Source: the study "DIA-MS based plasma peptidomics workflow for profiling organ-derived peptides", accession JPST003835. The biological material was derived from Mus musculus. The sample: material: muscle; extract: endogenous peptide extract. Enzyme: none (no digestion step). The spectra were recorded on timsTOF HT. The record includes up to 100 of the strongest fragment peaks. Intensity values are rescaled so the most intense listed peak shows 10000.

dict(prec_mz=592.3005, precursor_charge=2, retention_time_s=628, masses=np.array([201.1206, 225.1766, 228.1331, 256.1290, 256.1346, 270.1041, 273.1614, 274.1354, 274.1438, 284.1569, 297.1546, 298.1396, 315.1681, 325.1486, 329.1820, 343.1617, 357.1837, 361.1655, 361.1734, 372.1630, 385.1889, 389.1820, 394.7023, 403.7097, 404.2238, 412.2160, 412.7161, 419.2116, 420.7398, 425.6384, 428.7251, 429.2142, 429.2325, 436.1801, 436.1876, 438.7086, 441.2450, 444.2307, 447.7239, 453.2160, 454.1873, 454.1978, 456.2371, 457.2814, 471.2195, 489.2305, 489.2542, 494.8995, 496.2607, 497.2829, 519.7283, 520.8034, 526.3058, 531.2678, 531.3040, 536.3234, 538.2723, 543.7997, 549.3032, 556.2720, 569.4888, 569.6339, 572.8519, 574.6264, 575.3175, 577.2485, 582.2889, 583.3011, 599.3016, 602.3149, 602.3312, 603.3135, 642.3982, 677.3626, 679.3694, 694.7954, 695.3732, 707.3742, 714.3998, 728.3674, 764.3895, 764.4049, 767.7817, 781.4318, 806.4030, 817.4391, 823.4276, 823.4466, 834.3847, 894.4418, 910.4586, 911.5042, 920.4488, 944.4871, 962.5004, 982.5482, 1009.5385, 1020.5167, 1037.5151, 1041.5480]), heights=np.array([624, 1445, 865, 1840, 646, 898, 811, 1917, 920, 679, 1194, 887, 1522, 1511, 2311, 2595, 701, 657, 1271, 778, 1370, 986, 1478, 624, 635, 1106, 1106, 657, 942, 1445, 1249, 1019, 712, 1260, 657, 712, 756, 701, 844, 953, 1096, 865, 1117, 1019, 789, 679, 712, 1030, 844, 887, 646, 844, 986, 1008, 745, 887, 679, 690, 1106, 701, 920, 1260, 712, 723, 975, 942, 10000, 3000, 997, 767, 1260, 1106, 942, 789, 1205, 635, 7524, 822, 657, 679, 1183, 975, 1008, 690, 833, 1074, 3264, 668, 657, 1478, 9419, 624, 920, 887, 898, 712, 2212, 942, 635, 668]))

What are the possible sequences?
SSVSQIKSYGQ (very strong, 99%)

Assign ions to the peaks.
m/z 454.1978: y4
m/z 582.2889: y5 +K
m/z 695.3732: y6 +I
m/z 823.4276: y7 +Q
m/z 412.2160: y7(2+)
m/z 910.4586: y8 +S
m/z 1009.5385: y9 +V
m/z 274.1438: b3 +SSV
m/z 361.1734: b4 +S
m/z 489.2305: b5 +Q
m/z 602.3149: b6 +I
m/z 817.4391: b8 +KS
m/z 1037.5151: b10 +YG
m/z 436.1801: y4-18
m/z 677.3626: y6-18
m/z 806.4030: y7-17
m/z 403.7097: y7-17(2+)
m/z 496.2607: y9-18(2+)
m/z 256.1290: b3-18
m/z 343.1617: b4-18
m/z 471.2195: b5-18
m/z 962.5004: b9-18
m/z 1020.5167: b10-17
m/z 583.3011: parent-18(2+)
m/z 297.1546: int VSQ-18
m/z 315.1681: int VSQ
m/z 329.1820: int SQI
m/z 412.7161: y7(2+) iso1